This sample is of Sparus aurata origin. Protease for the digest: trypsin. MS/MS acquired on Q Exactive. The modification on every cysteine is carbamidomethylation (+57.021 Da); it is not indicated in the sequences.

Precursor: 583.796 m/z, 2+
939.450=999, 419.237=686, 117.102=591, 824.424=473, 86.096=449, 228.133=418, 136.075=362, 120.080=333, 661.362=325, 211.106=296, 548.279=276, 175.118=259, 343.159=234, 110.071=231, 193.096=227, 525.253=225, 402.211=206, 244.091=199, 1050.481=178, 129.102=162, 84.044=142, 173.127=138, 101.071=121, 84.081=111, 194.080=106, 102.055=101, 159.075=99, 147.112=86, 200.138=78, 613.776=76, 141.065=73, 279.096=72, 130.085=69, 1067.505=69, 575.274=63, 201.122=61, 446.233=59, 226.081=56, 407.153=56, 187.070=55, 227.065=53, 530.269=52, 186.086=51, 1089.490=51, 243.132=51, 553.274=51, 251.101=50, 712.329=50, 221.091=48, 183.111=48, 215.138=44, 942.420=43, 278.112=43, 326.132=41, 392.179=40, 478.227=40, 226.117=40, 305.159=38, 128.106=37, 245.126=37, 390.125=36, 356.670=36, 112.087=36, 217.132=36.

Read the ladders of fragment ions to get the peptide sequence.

With a charge of 2+, the precursor at m/z 583.796 amounts to 1165.577 Da as a neutral molecule.

y series read C-terminus first; origin at water plus a proton (19.018):
y1 175.118: +156.100 = R
y3 419.237: +244.119 = maybe F + P, or L/I + M; order not shown
y4 548.279: +129.042 = E
y5 661.362: +113.083 = L/I
y6 824.424: +163.062 = Y
y7 939.450: +115.026 = D
y8 1067.505: +128.055 = Q
From the last y ion to the whole peptide (MH+): 99.08 = V

b-ion ladder, read starting at the N-terminus, from a single proton (1.007):
b2 228.133: +227.126 = maybe A + R, or L/I + N, or Q + V; order not shown
b3 343.159: +115.026 = D

Together the steps give VQDYLE[gap 244.119]R, with each open stretch written as its mass. Read L as L or I.

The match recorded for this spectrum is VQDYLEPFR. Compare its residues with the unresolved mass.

- PF: calculated 244.121, observed 244.119
The whole peptide comes to 1165.577 Da, against 1165.577 measured.

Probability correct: 0.99
Peak labels: 175.118: y(1); 419.237: y(3); 548.279: y(4); 661.362: y(5); 824.424: y(6); 939.450: y(7); 1067.505: y(8); 228.133: b(2); 343.159: b(3); 305.159: y(2)-NH3; 402.211: y(3)-NH3; 530.269: y(4)-H2O; 1050.481: y(8)-NH3; 525.253: y(8)-H2O(2+); 211.106: b(2)-NH3; 326.132: b(3)-NH3; 200.138: a(2); 575.274: precursor-NH3(2+); 215.138: int. LE-CO; 217.132: int. PF-CO; 243.132: int. LE; 244.091: int. QD; 245.126: int. PF; 251.101: int. DY-CO; 279.096: int. DY; 392.179: int. DYL; 407.153: int. QDY; 84.044: immonium E-H2O; 86.096: immonium L/I; 101.071: immonium Q; 102.055: immonium E; 112.087: immonium R-NH3; 120.080: immonium F; 136.075: immonium Y